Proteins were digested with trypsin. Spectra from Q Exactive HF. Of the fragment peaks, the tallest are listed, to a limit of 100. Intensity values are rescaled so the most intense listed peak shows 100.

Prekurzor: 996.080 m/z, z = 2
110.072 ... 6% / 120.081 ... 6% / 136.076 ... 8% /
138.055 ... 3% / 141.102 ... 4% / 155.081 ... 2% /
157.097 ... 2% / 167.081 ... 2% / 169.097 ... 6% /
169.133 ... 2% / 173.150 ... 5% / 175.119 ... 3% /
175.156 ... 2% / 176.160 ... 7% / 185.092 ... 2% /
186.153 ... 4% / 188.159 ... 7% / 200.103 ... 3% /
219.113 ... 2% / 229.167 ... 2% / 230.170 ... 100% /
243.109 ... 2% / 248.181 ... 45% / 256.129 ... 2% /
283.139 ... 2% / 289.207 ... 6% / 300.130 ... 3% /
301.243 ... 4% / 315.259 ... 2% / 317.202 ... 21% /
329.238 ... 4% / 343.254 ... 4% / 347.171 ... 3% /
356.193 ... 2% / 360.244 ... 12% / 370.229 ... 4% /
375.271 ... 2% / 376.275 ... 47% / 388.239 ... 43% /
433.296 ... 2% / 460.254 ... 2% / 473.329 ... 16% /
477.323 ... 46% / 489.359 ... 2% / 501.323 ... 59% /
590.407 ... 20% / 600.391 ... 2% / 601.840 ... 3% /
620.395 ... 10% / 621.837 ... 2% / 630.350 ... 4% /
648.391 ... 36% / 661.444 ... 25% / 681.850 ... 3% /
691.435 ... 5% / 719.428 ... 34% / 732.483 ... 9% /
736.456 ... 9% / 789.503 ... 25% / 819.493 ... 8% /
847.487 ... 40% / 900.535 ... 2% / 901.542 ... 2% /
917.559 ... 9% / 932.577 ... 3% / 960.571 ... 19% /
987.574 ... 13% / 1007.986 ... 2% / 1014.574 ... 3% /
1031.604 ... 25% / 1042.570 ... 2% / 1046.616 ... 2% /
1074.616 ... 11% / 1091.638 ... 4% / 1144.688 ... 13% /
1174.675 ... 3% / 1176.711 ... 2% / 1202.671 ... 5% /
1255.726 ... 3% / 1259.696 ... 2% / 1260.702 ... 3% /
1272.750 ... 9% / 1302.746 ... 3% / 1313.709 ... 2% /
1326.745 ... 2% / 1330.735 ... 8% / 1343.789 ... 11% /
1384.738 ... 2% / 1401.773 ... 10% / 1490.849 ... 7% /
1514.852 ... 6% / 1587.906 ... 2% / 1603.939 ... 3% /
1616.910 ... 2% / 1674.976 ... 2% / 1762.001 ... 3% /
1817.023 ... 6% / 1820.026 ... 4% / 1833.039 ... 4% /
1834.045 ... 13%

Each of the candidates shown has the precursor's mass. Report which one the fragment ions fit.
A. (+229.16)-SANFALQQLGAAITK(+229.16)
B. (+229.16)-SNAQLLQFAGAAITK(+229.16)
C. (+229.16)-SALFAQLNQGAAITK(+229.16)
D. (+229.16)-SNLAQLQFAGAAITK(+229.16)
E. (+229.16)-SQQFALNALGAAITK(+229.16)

Answer: C
Ion types: b and y; matched: 15 for A, 14 for B, 27 for C, 13 for D and 13 for E.

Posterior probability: 0.99
Peak annotations: 120.08 [imm F] | 200.10 [AQ internal] | 219.11 [FA internal] | 230.17 [cleaved tag] | 243.11 [NQ internal] | 289.21 [a1] | 300.13 [NQG internal] | 317.20 [b1] | 347.17 [FAQ internal] | 356.19 [QLN internal] | 360.24 [a2] | 370.23 [b2-H2O] | 376.28 [y1] | 388.24 [b2] | 460.25 [LFAQ internal] | 473.33 [a3] | 477.32 [y2] | 501.32 [b3] | 590.41 [y3] | 620.40 [a4] | 648.39 [b4] | 661.44 [y4] | 691.44 [a5] | 719.43 [b5] | 732.48 [y5] | 789.50 [y6] | 819.49 [a6] | 847.49 [b6] | 900.54 [y7-NH3] | 901.54 [y7-NH3 13C] | 917.56 [y7] | 932.58 [a7] | 960.57 [b7] | 987.57 [precursor-NH3++] | 1014.57 [y8-NH3] | 1031.60 [y8] | 1046.62 [a8] | 1074.62 [b8] | 1144.69 [y9] | 1174.68 [a9] | 1202.67 [b9] | 1255.73 [y10-NH3] | 1259.70 [b10] | 1260.70 [b10 13C] | 1272.75 [y10] | 1313.71 [b11-NH3] | 1326.75 [y11-NH3] | 1330.74 [b11] | 1343.79 [y11] | 1384.74 [b12-NH3] | 1401.77 [b12] | 1490.85 [y12] | 1514.85 [b13] | 1603.94 [y13] | 1674.98 [y14]